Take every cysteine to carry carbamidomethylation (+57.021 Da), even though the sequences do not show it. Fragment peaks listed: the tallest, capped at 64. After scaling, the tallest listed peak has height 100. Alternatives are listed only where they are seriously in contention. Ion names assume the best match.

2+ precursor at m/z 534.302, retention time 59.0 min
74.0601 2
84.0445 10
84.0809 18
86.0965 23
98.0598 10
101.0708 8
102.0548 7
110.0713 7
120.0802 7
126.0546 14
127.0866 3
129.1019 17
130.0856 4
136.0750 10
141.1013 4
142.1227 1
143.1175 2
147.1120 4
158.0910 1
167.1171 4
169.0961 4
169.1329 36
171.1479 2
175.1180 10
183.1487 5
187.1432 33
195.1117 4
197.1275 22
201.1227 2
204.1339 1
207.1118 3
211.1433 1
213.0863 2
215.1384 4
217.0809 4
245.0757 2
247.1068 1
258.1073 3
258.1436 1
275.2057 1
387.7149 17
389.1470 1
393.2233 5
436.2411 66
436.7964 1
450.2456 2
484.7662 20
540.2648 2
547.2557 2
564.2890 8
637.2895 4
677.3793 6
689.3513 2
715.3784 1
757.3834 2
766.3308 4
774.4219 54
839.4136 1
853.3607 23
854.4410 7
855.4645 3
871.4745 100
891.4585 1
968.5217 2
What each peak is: 175.1180 (y1 +R); 450.2456 (y3 +QF); 564.2890 (y4 +N); 774.4219 (y6 +PI); 387.7149 (y6^2); 871.4745 (y7 +P); 436.2411 (y7^2); 968.5217 (y8 +P); 484.7662 (y8^2); 197.1275 (b2 +VP); 158.0910 (y1-NH3); 547.2557 (y4-NH3); 854.4410 (y7-NH3); 169.1329 (a2); 167.1171 (internal PP-CO); 183.1487 (internal PI-CO); 195.1117 (internal PP); 211.1433 (internal PI); 84.0445 (immonium Q-NH3); 86.0965 (immonium L/I); 101.0708 (immonium Q); 120.0802 (immonium F)
Sequence: VPPPINQFR
Confidence: confident
Calculated mass: 1066.5924 Da
Matched intensity: 64%
Backbone bonds with an ion: 6 of 8
Taxon: Mytilus edulis
Order taken from the database: P4-I5, Q7-F8

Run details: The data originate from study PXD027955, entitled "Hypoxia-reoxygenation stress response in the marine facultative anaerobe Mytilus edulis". The sample comes from Mytilus edulis. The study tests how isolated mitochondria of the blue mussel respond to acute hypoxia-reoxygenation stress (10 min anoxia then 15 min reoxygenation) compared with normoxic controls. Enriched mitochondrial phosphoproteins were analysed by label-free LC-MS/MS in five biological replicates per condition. Experimental condition: material: digestive gland mitochondria; extract: phosphoprotein enrichment; treatment: hypoxia-reoxygenation (10 min anoxia, 15 min reoxygenation). Digestion of the proteins employed trypsin. The data come from Q Exactive.